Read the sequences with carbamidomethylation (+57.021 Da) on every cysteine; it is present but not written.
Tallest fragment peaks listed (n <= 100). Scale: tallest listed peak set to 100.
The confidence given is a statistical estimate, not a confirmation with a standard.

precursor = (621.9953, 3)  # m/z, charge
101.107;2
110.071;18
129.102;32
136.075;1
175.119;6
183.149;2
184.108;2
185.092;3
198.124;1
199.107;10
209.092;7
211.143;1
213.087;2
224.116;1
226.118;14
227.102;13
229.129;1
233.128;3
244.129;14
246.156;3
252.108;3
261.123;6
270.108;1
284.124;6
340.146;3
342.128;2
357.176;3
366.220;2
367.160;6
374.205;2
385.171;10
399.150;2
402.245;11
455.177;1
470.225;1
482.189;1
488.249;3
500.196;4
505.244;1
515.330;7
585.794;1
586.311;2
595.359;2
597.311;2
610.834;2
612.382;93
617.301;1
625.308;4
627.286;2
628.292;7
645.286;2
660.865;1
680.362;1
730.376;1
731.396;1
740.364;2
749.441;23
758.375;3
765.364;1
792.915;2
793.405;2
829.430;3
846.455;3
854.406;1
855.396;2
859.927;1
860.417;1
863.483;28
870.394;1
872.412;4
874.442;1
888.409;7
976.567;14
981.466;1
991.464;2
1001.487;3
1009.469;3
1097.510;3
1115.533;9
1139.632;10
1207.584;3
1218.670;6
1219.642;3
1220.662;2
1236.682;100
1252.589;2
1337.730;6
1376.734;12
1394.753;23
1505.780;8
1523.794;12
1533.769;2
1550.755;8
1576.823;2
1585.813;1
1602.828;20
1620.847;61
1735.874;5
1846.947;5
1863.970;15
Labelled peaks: y1 at 175.119 | y2 at 246.156 | y4 at 402.245 | y5 at 515.330 | y6 at 612.382 | y7 at 749.441 | y8 at 863.483 | y9 at 976.567 | y10 at 1139.632 | y11 at 1236.682 | y12 at 1337.730 | y13 at 1394.753 | y14 at 1523.794 | y15 at 1620.847 | y16 at 1735.874 | b2 at 244.129 | b4 at 470.225 | b6 at 628.292 | b8 at 888.409 | b9 at 1001.487 | b10 at 1115.533 | b11 at 1252.589 | y2-17 at 229.129 | y6-17 at 595.359 | y8-17 at 846.455 | y13-18 at 1376.734 | y14-18 at 1505.780 | y15-18 at 1602.828 | y16-17^2 at 859.927 | b2-18 at 226.118 | b2-17 at 227.102 | b8-18 at 870.394 | a1 at 101.107 | a8 at 860.417 | precursor at 1863.970 | int PI-28 at 183.149 | int DP-28 at 185.092 | int TP at 199.107 | int PI at 211.143 | int DP at 213.087 | int NH-28 at 224.116 | int PY-28 at 233.128 | int NH at 252.108 | int PY at 261.123 | int PEG at 284.124 | int DPE at 342.128 | int PYI at 374.205 | int PEGT at 385.171 | int DPEG at 399.150 | int PYIN at 488.249 | int PYINH at 625.308 | int PEGTPY at 645.286 | immonium H at 110.071 | immonium Y at 136.075
Putative peptide: KDPEGTPYINHPIGVAR
P(correct): 99%
Explained intensity: 81%
Cleavages seen: 15 of 16
Observed mass: 1862.964 Da

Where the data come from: The digestion used trypsin. The peptides were measured on Orbitrap Fusion Lumos.